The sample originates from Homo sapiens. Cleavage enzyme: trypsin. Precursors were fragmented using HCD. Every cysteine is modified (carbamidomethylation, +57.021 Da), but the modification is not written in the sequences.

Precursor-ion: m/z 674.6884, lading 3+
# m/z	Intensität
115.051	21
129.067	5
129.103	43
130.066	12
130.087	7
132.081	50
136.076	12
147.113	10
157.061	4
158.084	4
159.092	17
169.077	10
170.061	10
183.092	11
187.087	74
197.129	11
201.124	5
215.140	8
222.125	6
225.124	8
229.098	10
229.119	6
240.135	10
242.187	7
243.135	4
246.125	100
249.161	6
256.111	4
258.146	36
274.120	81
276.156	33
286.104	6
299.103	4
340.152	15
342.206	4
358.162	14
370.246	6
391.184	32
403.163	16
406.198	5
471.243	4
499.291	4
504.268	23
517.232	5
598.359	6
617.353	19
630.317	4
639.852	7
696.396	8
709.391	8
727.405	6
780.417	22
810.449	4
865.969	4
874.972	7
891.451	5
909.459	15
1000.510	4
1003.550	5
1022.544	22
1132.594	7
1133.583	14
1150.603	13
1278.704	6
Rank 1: SWEIDLKQLEYLIDEK
Estimated confidence: 99%
PTMs: none; Chemical formula: C93H144N20O30; Theoretical neutral mass: 2021.0357 Da; Bonds covered: 13 of 15; Observed mass: 2021.043 Da; Order not fixed by the main ion series: S1-W2, I4-D5
Annotation:
129.103: y1-H2O
130.087: y1-NH3
136.076: immonium Y
147.113: y1
159.092: immonium W
187.087: y3-H2O++
201.124: int ID-CO
215.140: int EI-CO
225.124: int EI-H2O
229.119: int ID
242.187: int LK
243.135: int EI
246.125: a2
256.111: b2-H2O
258.146: y2-H2O
274.120: b2
276.156: y2
340.152: int EID-H2O
342.206: int IDL
358.162: int EID
370.246: int LKQ
391.184: y3
403.163: b3
406.198: int LEY
471.243: int EIDL
499.291: int KQLE
504.268: y4
617.353: y5
639.852: y10++
696.396: y11++
780.417: y6
810.449: y13++
865.969: y14-H2O++
874.972: y14++
891.451: y7-H2O
909.459: y7
1000.510: b8
1022.544: y8
1132.594: y9-H2O
1133.583: y9-NH3
1150.603: y9
1278.704: y10